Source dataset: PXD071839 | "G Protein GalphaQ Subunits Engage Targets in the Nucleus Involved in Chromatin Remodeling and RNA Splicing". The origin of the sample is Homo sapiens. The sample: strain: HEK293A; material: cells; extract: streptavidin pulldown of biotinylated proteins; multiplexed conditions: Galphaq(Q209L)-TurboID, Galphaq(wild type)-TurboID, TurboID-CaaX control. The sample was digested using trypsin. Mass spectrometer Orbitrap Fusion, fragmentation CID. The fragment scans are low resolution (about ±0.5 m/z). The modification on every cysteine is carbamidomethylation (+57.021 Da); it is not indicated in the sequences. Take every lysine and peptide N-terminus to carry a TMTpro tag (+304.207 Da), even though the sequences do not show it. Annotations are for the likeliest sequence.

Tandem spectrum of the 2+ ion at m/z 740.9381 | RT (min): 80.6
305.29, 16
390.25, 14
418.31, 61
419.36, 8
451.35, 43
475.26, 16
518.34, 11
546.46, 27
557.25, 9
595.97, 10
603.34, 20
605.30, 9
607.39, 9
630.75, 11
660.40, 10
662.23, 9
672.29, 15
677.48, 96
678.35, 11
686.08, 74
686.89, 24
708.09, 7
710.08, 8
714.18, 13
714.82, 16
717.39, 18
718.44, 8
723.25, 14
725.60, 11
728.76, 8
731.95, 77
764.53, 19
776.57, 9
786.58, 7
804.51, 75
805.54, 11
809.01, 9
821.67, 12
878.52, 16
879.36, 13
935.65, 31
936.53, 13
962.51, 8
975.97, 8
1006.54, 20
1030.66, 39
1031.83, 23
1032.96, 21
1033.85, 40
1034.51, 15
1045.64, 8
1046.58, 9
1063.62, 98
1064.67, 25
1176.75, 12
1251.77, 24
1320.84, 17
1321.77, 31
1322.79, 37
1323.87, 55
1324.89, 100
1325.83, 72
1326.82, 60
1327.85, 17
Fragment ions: y1 +K = 451.35 | y3 +PE = 677.48 | y4 +S = 764.53 | y5 +G = 821.67 | y6 +G = 878.52 | y7 +G = 935.65 | y8 +A = 1006.54 | y9 +G = 1063.62 | b1 +L = 418.31 | b2 +G = 475.26 | b3 +A = 546.46 | b4 +G = 603.34 | b6 +GG = 717.39 | b7 +S = 804.51 | b9 +PE = 1030.66 | y9-H2O = 1045.64 | y9-NH3 = 1046.58 | b7-H2O = 786.58 | a3 = 518.34 | b5 or y3-NH3 = 660.40 | prec-H2O(2+) = 731.95 | b1 iso1 = 419.36 | y3 iso1 = 678.35 | b6 iso1 = 718.44 | b7 iso1 = 805.54 | y7 iso1 = 936.53 | b9 iso1 = 1031.83 | y9 iso1 = 1064.67
Peptide matches:
  LGAGGGSPEK - 0.99
Mods: only the fixed ones; Molecular formula: C52[13C]14H111N13[15N]4O20; Calculated monoisotopic mass: 1479.8542 Da; Precursor mass error: +5.0 ppm; Bond coverage: 8 of 9; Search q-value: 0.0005; Observed mass: 1479.862 Da; Residues the ladder does not order: P8-E9